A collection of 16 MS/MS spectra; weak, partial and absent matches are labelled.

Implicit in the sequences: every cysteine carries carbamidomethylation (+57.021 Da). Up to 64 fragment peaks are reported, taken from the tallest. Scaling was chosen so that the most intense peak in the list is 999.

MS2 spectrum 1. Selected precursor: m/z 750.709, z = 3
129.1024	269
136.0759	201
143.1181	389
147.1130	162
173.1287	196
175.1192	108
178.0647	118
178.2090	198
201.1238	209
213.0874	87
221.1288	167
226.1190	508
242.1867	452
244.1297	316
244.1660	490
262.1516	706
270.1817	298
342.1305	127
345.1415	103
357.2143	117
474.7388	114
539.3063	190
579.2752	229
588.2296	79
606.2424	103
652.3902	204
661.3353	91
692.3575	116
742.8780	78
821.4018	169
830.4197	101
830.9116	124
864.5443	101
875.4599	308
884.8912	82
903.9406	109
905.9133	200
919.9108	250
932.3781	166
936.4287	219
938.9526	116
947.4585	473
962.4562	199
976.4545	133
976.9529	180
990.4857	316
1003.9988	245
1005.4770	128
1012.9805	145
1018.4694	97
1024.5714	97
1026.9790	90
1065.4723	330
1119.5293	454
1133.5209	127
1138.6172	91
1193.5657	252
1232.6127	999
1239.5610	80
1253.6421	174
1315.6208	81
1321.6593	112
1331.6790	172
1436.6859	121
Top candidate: (ac)-SIISEQLDKKEDEITTDSR selected as M+1 [99%]
Modifications: acetylation on the N-terminus | Elemental formula: C93H157N25O39 | Backbone bonds with an ion: 13 of 18
Ions assigned:
y1 175.12
y2 262.15
int SEQ 345.14
int LDK 357.21
y5 579.28
y11++ 661.34
y6 692.36
y7 821.40
y14-H2O++ 830.42
y14-NH3++ 830.91
y15++ 903.94
y8 936.43
y16-NH3++ 938.95
y16++ 947.46
y17++ 1004.00
y9 1065.47
y10 1193.57
y11 1321.66
y12 1436.69

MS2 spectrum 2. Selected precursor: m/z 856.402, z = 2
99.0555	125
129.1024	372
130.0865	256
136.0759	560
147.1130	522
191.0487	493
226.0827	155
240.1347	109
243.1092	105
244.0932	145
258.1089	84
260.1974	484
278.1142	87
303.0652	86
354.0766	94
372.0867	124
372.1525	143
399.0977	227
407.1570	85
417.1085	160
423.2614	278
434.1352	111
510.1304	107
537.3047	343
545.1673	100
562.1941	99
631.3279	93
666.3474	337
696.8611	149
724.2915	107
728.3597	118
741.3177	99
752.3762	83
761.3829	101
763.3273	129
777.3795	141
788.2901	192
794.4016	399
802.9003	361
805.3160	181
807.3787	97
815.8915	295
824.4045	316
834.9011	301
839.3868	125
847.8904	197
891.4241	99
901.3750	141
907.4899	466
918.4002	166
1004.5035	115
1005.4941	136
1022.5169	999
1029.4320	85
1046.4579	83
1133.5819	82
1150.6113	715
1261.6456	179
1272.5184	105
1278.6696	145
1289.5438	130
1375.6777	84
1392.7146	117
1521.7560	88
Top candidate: (ac)-M(ox)EN(deam)QKDLQENYLK [65%]; or (ac)-M(ox)ENQKDLQENYLK selected as M+1 [25%]
Ions assigned (top candidate):
y1-H2O 129.10
y1-NH3 130.09
Imm-Y 136.08
y1 147.11
int N(deam)Q 244.09
int QE 258.11
y2 260.20
int NY 278.11
int QEN 372.15
int ENY 407.16
y3 423.26
y4 537.30
y10-NH3++ 631.33
y5 666.35
b6-CH4SO 741.32
y6-NH3 777.38
y6 794.40
p-CH4SO++ 824.40
p-NH3++ 847.89
y7 907.49
b7 918.40
y8-H2O 1004.50
y8-NH3 1005.49
y8 1022.52
b8-NH3 1029.43
b8 1046.46
y9-NH3 1133.58
y9 1150.61
y10-NH3 1261.65
b10-NH3 1272.52
y10 1278.67
b10 1289.54
y11-H2O 1375.68

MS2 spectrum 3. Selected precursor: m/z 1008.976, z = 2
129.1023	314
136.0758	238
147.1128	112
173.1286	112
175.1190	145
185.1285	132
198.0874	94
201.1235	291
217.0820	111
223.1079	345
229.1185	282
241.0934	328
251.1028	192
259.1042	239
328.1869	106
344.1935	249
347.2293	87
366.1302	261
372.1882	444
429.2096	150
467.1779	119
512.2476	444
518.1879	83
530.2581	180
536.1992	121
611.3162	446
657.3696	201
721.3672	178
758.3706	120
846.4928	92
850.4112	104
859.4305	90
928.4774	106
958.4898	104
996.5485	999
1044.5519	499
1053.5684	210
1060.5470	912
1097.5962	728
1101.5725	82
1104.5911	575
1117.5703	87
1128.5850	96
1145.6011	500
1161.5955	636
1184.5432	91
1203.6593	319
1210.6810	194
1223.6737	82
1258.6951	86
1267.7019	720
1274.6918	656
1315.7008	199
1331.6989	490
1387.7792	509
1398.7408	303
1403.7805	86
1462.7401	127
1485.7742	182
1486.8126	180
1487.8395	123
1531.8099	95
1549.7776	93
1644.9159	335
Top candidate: SYDTSMGITPLEGLAM(ox)GTR selected as M+1 [99%]
Modifications: oxidation on M16 | Elemental formula: C84H138N22O31S2 | Backbone bonds with an ion: 10 of 18
Ions assigned:
Imm-Y 136.08
y1 175.12
a2 223.11
b2 251.10
b3 366.13
b4 467.18
b5-H2O 536.20
y7-CH4SO 657.37
y7 721.37
y8 850.41
y10-CH4SO 996.55
y10 1060.55
y11-CH4SO 1097.60
y11 1161.60
y12-CH4SO 1210.68
y13-CH4SO 1267.70
y13 1331.70
y14-CH4SO 1398.74
y14 1462.74
y15-CH4SO 1485.77
y15 1549.78

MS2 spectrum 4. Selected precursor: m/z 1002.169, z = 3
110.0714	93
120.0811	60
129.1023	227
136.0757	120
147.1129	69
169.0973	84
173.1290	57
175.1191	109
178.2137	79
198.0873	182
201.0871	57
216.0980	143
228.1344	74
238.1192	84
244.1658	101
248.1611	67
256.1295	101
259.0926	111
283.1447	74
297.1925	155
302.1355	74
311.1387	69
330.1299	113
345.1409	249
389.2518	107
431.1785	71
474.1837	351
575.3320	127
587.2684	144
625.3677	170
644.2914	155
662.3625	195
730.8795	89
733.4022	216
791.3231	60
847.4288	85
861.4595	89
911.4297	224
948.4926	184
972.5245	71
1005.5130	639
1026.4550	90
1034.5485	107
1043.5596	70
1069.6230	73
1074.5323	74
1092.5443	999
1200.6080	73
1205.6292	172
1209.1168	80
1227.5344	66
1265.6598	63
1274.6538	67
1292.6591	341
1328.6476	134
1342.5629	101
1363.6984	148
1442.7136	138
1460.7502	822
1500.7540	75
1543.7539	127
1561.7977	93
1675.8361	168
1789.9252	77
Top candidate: (ac)-TAEELGM(ox)QPAKINTPASLSGSQASWTLR selected as M+2 [85%]; or (ac)-TAEELGM(ox)QPAKIN(deam)TPASLSGSQASWTLR selected as M+1 [10%]
Modifications: acetylation on the N-terminus and oxidation on M7 | Elemental formula: C128H208N36O45S | Backbone bonds with an ion: 17 of 27
Ions assigned (top candidate):
int PA 169.10
y1 175.12
int NT-H2O 198.09
int AE 201.09
int NT 216.10
int IN 228.13
int PAS-H2O 238.12
int PAS 256.13
int EE 259.09
int PAK 297.19
int AEE 330.13
y3 389.25
y4 575.33
int PAKINT 625.37
y5 662.36
y14++ 730.88
y6 733.40
y7 861.46
y8 948.49
y9 1005.51
y20-NH3++ 1034.55
y10-H2O 1074.53
y10 1092.54
y23-NH3++ 1200.61
y11 1205.63
y23++ 1209.12
y24++ 1265.66
y12-H2O 1274.65
y12 1292.66
y13 1363.70
y14 1460.75
y15 1561.80
y16 1675.84

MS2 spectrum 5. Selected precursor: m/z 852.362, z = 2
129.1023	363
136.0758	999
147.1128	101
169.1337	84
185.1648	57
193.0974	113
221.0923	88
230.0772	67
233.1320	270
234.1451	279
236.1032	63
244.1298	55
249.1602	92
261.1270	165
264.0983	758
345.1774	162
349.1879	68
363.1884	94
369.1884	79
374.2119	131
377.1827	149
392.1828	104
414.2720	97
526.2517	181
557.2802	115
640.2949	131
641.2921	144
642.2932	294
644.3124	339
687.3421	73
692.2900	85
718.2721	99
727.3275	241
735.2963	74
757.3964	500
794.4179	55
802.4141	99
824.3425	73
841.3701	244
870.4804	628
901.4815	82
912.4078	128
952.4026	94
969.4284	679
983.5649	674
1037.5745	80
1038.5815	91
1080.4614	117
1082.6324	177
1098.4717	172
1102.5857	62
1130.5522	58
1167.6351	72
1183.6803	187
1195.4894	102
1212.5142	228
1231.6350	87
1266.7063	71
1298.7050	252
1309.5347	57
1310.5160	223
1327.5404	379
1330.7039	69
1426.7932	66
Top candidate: (ac)-GYLDNEGANSNYESK selected as M+1 [99%]
Modifications: acetylation on the N-terminus | Elemental formula: C71H103N19O30 | Backbone bonds with an ion: 12 of 14
Ions assigned:
y1-H2O 129.10
Imm-Y 136.08
y1 147.11
y2 234.15
y3-H2O 345.18
y3 363.19
int YLD 392.18
y4 526.25
y5 640.29
y5 isotope 641.29
y6 727.33
y7-NH3 824.34
y7 841.37
y8 912.41
y9-NH3 952.40
y9 969.43
y10-H2O 1080.46
y10 1098.47
y11-NH3 1195.49
y11 1212.51
y12-H2O 1309.53
y12-NH3 1310.52
y12 1327.54

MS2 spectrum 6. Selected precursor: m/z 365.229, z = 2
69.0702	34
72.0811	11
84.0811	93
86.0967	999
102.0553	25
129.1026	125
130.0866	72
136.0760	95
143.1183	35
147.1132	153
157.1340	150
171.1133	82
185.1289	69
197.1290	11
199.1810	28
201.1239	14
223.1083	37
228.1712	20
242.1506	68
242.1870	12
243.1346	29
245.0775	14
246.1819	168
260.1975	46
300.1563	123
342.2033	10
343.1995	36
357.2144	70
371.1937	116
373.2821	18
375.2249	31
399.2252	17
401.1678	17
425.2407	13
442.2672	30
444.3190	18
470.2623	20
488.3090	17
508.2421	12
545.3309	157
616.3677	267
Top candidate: IAGN(deam)LIK [99%]
Modifications: deamidation on N4 | Elemental formula: C33H60N8O10 | Backbone bonds with an ion: 6 of 6
Ions assigned:
Imm-K-NH3 84.08
Imm-L/I 86.10
y1-H2O 129.10
y1-NH3 130.09
y1 147.11
a2 157.13
b2 185.13
b3 242.15
y2-H2O 242.19
y2 260.20
int N(deam)LI 342.20
y3 373.28
int GN(deam)LI 399.23
a5 442.27
b5 470.26
y4 488.31
y5 545.33
y6 616.37

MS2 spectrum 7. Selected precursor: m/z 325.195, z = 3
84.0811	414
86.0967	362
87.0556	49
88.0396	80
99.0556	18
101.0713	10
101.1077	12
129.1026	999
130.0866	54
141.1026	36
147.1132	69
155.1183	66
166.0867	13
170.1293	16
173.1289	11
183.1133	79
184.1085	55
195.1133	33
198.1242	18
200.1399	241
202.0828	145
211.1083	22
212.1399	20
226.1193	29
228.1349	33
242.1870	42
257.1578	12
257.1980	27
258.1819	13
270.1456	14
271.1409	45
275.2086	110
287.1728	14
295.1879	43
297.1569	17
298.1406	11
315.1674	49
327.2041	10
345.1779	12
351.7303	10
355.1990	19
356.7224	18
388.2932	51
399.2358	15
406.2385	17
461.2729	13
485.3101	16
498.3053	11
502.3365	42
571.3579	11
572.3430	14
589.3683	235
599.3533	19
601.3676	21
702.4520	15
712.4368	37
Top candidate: no reliable match

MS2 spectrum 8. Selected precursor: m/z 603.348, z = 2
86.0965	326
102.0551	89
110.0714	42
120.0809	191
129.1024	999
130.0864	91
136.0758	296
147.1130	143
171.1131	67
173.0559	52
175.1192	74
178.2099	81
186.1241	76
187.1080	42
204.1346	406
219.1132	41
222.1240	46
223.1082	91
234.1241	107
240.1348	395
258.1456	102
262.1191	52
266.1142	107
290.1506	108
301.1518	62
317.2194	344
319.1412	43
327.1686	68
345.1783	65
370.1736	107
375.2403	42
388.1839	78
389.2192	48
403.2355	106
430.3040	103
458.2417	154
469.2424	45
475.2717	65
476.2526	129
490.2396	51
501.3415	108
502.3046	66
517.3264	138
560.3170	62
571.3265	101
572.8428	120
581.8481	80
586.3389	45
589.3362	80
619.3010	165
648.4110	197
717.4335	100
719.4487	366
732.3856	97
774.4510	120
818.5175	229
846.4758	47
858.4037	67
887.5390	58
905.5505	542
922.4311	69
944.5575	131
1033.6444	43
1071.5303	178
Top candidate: (ac)-EKSVAFAIIGK selected as M+1 [90%]
Modifications: acetylation on the N-terminus | Elemental formula: C56H93N13O16 | Backbone bonds with an ion: 10 of 10
Ions assigned:
Imm-L/I 86.10
Imm-E 102.06
Imm-F 120.08
y1-H2O 129.10
y1-NH3 130.09
y1 147.11
y2-H2O 186.12
y2-NH3 187.11
y2 204.13
int SVA-H2O 240.13
int SVA 258.15
int AFA 290.15
y3 317.22
int VAFA 389.22
int AFAI 403.24
y4 430.30
y5 501.34
y10++ 517.33
y6 648.41
y7 719.45
y8 818.52
y9-H2O 887.54
y9 905.55
y10 1033.64

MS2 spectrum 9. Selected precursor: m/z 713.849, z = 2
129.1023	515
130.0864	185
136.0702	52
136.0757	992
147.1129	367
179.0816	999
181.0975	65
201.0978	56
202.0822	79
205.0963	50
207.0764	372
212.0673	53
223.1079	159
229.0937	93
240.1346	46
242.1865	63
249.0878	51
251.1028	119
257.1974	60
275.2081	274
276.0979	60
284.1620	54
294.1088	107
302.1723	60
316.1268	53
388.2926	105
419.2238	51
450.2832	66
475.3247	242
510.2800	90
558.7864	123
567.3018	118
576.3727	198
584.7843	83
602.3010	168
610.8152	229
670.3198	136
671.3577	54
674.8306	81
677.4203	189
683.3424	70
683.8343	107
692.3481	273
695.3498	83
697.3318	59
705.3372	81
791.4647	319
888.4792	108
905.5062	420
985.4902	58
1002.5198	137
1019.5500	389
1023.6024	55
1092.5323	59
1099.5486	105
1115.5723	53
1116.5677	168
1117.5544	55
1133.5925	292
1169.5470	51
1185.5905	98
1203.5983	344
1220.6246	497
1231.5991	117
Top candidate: (ac)-YSNNNNTTSLKK selected as M+1 [90%]
Modifications: acetylation on the N-terminus | Elemental formula: C59H96N18O23 | Backbone bonds with an ion: 11 of 11
Ions assigned:
y1-H2O 129.10
y1-NH3 130.09
Imm-Y 136.08
y1 147.11
int NN-CO 201.10
int SN 202.08
int NN 229.09
int LK 242.19
y2-H2O 257.20
y2 275.21
int TSL-H2O 284.16
int TSL 302.17
int SNN 316.13
y3 388.29
y4 475.32
y9++ 510.28
y10-NH3++ 558.79
y10++ 567.30
y5 576.37
y11-NH3++ 602.30
y11++ 610.82
y6 677.42
y7 791.46
y8-NH3 888.48
y8 905.51
y9-NH3 1002.52
y9 1019.55
y10-H2O 1115.57
y10-NH3 1116.57
y10-NH3 isotope 1117.55
y10 1133.59
y11-NH3 1203.60
y11 1220.62

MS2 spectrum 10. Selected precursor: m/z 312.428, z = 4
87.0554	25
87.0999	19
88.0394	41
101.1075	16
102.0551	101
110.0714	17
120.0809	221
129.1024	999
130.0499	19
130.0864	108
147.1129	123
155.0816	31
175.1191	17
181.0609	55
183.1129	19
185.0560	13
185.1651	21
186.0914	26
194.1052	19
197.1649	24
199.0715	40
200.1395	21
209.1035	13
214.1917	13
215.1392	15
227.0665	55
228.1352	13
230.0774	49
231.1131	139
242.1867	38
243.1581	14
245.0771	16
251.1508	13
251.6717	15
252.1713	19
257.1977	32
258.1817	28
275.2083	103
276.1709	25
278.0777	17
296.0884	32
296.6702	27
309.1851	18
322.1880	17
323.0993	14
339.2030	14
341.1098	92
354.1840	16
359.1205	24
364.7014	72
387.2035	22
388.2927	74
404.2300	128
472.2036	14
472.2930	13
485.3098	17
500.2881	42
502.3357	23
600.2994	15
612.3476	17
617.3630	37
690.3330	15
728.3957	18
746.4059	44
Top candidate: (pyro)-EFKIEDNLKK selected as M+1 [99%]
Modifications: cyclisation to pyroglutamate on the N-terminus | Elemental formula: C57H92N14O17 | Backbone bonds with an ion: 7 of 9
Ions assigned:
Imm-N 87.06
Imm-D 88.04
Imm-K 101.11
Imm-E 102.06
Imm-F 120.08
y1-H2O 129.10
y1-NH3 130.09
y1 147.11
b3++ 194.11
a2 231.11
y4-NH3++ 243.16
y4++ 251.67
y4++ isotope 252.17
y2-H2O 257.20
y2-NH3 258.18
y2 275.21
y5++ 309.19
int EDN-H2O 341.11
int EDN 359.12
y6-H2O++ 364.70
b3 387.20
y3 388.29
int IEDN 472.20
a4 472.29
y4-NH3 485.31
b4 500.29
y4 502.34
y5 617.36
y6-H2O 728.40
y6 746.41

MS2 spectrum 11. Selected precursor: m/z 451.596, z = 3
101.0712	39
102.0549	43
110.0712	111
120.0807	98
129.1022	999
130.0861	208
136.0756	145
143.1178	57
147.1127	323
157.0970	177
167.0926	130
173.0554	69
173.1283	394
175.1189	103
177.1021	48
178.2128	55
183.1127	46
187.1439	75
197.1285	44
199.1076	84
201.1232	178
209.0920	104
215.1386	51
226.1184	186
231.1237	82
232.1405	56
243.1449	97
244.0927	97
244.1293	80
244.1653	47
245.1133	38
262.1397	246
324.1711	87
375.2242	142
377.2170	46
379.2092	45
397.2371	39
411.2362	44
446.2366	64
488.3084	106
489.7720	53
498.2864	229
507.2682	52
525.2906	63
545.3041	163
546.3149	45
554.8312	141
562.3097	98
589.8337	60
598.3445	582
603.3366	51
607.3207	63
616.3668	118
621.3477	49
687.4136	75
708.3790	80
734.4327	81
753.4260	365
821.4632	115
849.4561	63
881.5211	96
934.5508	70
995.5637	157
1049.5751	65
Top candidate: (ac)-LSINKHQILDK selected as M+2 [99%]
Modifications: acetylation on the N-terminus | Elemental formula: C60H103N17O18 | Backbone bonds with an ion: 9 of 10
Ions assigned:
Imm-Q 101.07
Imm-H 110.07
y1-H2O 129.10
y1-NH3 130.09
y1 147.11
int SI-CO 173.13
int SI-H2O 183.11
int SI 201.12
a2 215.14
int NK 243.14
y2-H2O 244.13
y2-NH3 245.11
y2 262.14
y3 375.22
y6++ 377.22
int HQI 379.21
y4 488.31
y8-NH3++ 489.77
y8++ 498.29
y9-NH3++ 546.31
y9++ 554.83
y10-NH3++ 589.83
y5 616.37
y6 753.43
y7 881.52
y8 995.56

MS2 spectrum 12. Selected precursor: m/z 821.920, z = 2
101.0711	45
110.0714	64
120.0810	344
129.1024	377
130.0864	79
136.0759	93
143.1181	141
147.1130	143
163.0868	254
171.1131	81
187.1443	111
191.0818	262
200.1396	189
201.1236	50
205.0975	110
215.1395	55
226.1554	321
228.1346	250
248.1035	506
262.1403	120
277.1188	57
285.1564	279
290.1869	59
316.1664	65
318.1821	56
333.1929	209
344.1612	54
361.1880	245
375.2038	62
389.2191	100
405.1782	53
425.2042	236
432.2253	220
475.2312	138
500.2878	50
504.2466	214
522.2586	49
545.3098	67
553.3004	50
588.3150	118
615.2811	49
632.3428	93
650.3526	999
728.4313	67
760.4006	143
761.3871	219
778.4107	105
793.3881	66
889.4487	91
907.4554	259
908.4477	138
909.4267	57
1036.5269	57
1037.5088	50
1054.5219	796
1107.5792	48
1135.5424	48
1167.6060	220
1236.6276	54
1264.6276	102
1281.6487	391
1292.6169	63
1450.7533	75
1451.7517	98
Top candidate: (ac)-FGINIFEQPKYDK selected as M+2 [98%]
Modifications: acetylation on the N-terminus | Elemental formula: C78H113N17O22 | Backbone bonds with an ion: 11 of 12
Ions assigned:
Imm-Q 101.07
Imm-F 120.08
y1-H2O 129.10
y1-NH3 130.09
Imm-Y 136.08
int GI-CO 143.12
y1 147.11
int GI 171.11
int IN-CO 200.14
int PK 226.16
int IN 228.13
y2 262.14
int FE 277.12
int GIN 285.16
int NIF 375.20
int PKY 389.22
int FEQ 405.18
y3 425.20
int NIFE 504.25
y4 553.30
y5-H2O 632.34
y5 650.35
y6-H2O 760.40
y6-NH3 761.39
y6 778.41
y7-H2O 889.45
y7 907.46
y7 isotope 908.45
y8 1054.52
y9 1167.61
y10-NH3 1264.63
y10 1281.65
y12 1451.75

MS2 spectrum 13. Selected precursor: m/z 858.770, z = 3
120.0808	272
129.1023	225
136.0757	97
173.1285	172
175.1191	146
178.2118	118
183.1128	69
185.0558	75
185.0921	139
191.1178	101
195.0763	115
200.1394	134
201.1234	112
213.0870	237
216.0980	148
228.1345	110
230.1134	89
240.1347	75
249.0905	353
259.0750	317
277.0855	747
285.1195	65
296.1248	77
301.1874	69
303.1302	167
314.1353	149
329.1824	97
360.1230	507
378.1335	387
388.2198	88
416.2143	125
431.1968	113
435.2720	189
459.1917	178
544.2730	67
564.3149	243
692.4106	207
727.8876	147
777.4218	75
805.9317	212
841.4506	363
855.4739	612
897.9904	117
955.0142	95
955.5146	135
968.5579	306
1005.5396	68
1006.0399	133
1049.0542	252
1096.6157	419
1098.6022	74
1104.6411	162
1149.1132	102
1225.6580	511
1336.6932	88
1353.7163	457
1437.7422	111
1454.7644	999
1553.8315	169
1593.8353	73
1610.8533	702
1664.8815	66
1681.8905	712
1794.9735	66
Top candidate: M(ox)ETVSTNIAGVTQEQIYKEFIR selected as M+1 [99%]
Modifications: oxidation on M1 | Elemental formula: C112H181N29O38S | Backbone bonds with an ion: 19 of 21
Ions assigned:
Imm-F 120.08
Imm-Y 136.08
int TV-CO 173.13
y1 175.12
int TV-H2O 183.11
int NI-CO 200.14
int TV 201.12
b2-CH4SO 213.09
int TN 216.10
int NI 228.13
int TQ 230.11
a2 249.09
b2-H2O 259.08
b2 277.09
int STN-H2O 285.12
int STN 303.13
b3-CH4SO 314.14
int TNI 329.18
b3-H2O 360.12
b3 378.13
int STNI 416.21
y3 435.27
b4-H2O 459.19
y4 564.31
y5 692.41
y11++ 727.89
y12++ 777.42
y13++ 805.93
y14++ 841.45
y6 855.47
y15++ 897.99
y16++ 955.01
y16++ isotope 955.51
y7 968.56
y17++ 1005.54
y17++ isotope 1006.04
y18++ 1049.05
y8 1096.62
y20++ 1149.11
y9 1225.66
y10-NH3 1336.69
y10 1353.72
y11-NH3 1437.74
y11 1454.76
y12 1553.83
y13-NH3 1593.84
y13 1610.85
y14-NH3 1664.88
y14 1681.89
y15 1794.97

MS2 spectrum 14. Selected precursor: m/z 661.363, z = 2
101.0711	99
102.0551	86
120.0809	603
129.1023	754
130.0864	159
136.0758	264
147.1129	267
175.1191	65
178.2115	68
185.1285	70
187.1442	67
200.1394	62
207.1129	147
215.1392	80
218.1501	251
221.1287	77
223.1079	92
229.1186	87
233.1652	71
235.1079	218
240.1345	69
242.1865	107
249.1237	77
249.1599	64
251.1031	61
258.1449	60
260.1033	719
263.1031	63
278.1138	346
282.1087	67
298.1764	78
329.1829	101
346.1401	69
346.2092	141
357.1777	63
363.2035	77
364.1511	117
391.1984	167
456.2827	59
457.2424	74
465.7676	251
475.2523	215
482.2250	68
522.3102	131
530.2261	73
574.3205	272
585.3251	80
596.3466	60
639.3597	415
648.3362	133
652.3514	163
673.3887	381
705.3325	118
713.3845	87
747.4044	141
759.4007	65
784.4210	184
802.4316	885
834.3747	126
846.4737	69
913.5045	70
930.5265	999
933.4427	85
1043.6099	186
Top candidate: (ac)-SFIKEVVEQAK selected as M+2 [90%]
Modifications: acetylation on the N-terminus | Elemental formula: C60H98N14O19 | Backbone bonds with an ion: 9 of 10
Ions assigned:
Imm-Q 101.07
a1 102.06
Imm-F 120.08
y1-H2O 129.10
y1-NH3 130.09
y1 147.11
y2-H2O 200.14
y2 218.15
int EV 229.12
int KE-H2O 240.13
int IK 242.19
a2 249.12
int KE 258.14
y3-NH3 329.18
y3 346.21
int VEQ 357.18
int KEVV 456.28
y4-H2O 457.24
y8++ 465.77
y4 475.25
y9++ 522.31
y5 574.32
y6 673.39
y7-H2O 784.42
y7 802.43
y8-NH3 913.50
y8 930.53
y9 1043.61

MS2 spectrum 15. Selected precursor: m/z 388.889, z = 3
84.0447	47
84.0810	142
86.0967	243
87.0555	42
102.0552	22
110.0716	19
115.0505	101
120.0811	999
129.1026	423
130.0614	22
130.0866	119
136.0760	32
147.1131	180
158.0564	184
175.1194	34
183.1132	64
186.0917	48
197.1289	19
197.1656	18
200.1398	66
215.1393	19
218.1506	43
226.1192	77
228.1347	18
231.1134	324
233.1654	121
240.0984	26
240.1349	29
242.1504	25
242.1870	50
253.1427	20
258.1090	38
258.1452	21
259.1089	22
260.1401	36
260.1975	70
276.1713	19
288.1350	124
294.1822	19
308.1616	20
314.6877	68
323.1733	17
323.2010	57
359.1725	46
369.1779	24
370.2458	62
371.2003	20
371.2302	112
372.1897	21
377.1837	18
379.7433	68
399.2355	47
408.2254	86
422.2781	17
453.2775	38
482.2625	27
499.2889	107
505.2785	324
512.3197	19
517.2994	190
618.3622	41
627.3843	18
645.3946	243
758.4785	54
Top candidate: (pyro)-EFFLKEQLK selected as M+1 [99%]
Modifications: cyclisation to pyroglutamate on the N-terminus | Elemental formula: C57H86N12O14 | Backbone bonds with an ion: 6 of 8
Ions assigned:
a1 84.04
Imm-K-NH3 84.08
Imm-L/I 86.10
Imm-E 102.06
Imm-F 120.08
y1-H2O 129.10
y1-NH3 130.09
y1 147.11
a2 231.11
int EQ-H2O 240.10
int KE-H2O 240.13
int QL 242.15
y2-H2O 242.19
int EQ 258.11
int KE 258.15
b2 259.11
y2 260.20
y5-NH3++ 314.69
y5++ 323.20
y3-H2O 370.25
y3-NH3 371.23
y6++ 379.74
int FFL 408.23
y7++ 453.28
y4-H2O 499.29
y4 517.30
y5-H2O 627.38
y5 645.39
y6 758.48

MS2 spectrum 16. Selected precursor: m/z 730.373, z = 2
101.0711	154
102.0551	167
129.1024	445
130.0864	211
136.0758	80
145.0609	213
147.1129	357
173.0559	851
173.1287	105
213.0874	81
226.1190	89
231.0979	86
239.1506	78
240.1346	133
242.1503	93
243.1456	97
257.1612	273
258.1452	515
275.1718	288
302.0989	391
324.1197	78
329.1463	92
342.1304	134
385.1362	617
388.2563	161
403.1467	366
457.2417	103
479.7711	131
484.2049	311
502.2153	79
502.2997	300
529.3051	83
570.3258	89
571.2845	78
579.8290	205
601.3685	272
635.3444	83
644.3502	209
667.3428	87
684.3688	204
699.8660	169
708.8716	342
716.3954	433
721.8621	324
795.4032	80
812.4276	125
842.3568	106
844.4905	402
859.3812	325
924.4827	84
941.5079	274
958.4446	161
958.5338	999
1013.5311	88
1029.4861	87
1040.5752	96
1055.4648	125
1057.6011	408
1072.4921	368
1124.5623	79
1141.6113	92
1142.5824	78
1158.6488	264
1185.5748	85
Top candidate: (ac)-EETVNKDVNLQK selected as M+1 [99%]
Modifications: acetylation on the N-terminus | Elemental formula: C61H103N17O24 | Backbone bonds with an ion: 11 of 11
Ions assigned:
Imm-Q 101.07
Imm-E 102.06
y1-H2O 129.10
y1-NH3 130.09
y1 147.11
int ET-H2O 213.09
int ET 231.10
int LQ 242.15
int NK 243.15
y2-H2O 257.16
y2-NH3 258.15
y2 275.17
int DVN 329.15
y3 388.26
int VNKD 457.24
y8++ 479.77
y4 502.30
y9++ 529.31
y10++ 579.83
y5 601.37
y11-H2O++ 635.34
y11++ 644.35
y6 716.40
y7 844.49
y8-NH3 941.51
y8 958.53
y9-NH3 1040.58
y9 1057.60
y10 1158.65

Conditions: Sampled organism(s): Borreliella burgdorferi. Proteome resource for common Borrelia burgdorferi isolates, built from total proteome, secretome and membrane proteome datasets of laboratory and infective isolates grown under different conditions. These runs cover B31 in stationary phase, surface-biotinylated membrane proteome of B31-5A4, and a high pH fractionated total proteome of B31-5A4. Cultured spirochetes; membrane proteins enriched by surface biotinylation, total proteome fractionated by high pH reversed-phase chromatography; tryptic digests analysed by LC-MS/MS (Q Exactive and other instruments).